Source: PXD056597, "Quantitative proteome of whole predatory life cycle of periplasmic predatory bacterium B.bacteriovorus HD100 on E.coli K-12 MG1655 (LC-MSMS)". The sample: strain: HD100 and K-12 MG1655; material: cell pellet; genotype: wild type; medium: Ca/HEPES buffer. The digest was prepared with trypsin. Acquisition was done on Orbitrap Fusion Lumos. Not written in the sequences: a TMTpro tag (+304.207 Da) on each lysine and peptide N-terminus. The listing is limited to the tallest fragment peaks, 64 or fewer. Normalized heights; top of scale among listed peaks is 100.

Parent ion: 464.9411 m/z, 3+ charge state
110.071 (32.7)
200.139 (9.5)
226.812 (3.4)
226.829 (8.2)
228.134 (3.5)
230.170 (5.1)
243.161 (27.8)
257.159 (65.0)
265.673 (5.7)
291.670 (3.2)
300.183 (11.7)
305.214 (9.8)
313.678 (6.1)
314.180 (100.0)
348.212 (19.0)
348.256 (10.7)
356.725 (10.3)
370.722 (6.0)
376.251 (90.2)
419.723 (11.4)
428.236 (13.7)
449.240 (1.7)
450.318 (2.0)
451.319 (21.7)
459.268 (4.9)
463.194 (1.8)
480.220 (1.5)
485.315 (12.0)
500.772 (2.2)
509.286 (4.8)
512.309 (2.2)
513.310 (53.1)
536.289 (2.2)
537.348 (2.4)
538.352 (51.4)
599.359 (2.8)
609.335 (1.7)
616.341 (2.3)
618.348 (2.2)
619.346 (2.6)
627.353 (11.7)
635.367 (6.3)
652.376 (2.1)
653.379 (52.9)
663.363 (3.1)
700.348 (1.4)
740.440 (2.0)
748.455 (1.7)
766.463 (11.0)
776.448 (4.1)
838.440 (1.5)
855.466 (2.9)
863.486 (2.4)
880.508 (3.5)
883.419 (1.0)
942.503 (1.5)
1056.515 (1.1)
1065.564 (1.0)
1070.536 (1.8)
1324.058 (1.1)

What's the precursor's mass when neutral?
Multiplying (m/z − 1.00728) by 3 gives a neutral mass of 1391.801 Da.

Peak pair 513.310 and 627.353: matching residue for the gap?
Observed difference: 114.043. Matching residue: asparagine (N). Residue mass: 114.043.

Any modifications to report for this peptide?
No reportable modification.

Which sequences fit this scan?
#1 AHNLDSK | 0.99

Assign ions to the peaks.
* 110.071 = Imm-H
* 200.139 = int. NL-CO
* 228.134 = int. NL
* 257.159 = b2(2+)
* 305.214 = cleaved tag
* 314.180 = b3(2+)
* 348.256 = a1
* 370.722 = b4(2+)
* 376.251 = b1
* 419.723 = b5-NH3(2+)
* 428.236 = b5(2+)
* 451.319 = y1
* 459.268 = precursor-NH3(3+)
* 480.220 = int. HNLD
* 485.315 = a2
* 500.772 = y6-NH3(2+)
* 509.286 = y6(2+)
* 513.310 = b2
* 538.352 = y2
* 599.359 = a3
* 627.353 = b3
* 635.367 = y3-H2O
* 653.379 = y3
* 740.440 = b4
* 748.455 = y4-H2O
* 766.463 = y4
* 838.440 = b5-NH3
* 855.466 = b5
* 863.486 = y5-NH3
* 880.508 = y5
* 942.503 = b6

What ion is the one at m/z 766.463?
It is y4 at m/z 766.463: the last 4 residues (LDSK), charge 1+.

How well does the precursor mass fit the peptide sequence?
The m/z should be 464.9412 in theory, so the error is -0.2 ppm.

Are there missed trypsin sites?
Count: 0.